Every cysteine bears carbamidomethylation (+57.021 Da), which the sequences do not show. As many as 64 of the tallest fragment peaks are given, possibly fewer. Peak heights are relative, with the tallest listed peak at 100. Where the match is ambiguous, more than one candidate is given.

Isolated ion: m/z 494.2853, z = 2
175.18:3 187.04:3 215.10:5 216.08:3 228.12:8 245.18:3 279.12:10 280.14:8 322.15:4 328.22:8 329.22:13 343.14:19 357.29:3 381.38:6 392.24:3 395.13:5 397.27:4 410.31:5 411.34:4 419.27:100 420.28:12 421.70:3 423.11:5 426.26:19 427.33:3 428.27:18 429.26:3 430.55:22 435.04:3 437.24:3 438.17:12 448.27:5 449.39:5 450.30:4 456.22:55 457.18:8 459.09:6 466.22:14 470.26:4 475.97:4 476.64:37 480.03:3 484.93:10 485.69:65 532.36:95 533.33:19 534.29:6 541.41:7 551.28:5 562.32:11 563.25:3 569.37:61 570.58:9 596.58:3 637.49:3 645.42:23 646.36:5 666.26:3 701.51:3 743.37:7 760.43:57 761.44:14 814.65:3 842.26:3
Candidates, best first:
#1 AGVDILPFR | 99%
PTMs: none; Calculated mass: 986.5549 Da; Error: +1.1 ppm; Share of listed intensity explained: 69%; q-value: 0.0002; Organism: Myxococcus xanthus; Measured neutral mass: 986.556 Da
Assigned peaks: y3 419.27 | y4 532.36 | prec-H2O^2 485.69 | b6 569.37 | y6 760.43 | b5 456.22 | y5 645.42 | y7^2 430.55 | y4 iso1 533.33 | b4 343.14 | a5 428.27 | y6 iso1 761.44 | b5-H2O 438.17 | y3 iso1 420.28 | b3 228.12 | b5 iso1 457.18 | y6-NH3 743.37 | b6-H2O 551.28 | y5 iso1 646.36 | y2 322.15 | y1 175.18

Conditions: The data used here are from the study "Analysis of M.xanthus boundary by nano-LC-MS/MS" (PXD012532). The material is from Myxococcus xanthus DK 1622. Sample conditions: strain: DK1622; material: colony cells from interaction zone; medium: CTT agar (1.5%); pairing: wild type with wild type (non-boundary); genotype: wild type. Enzyme: trypsin. For these measurements the instrument was LTQ Orbitrap Velos and fragmentation was done by CID. Expect fragment mass errors of up to 0.5 m/z.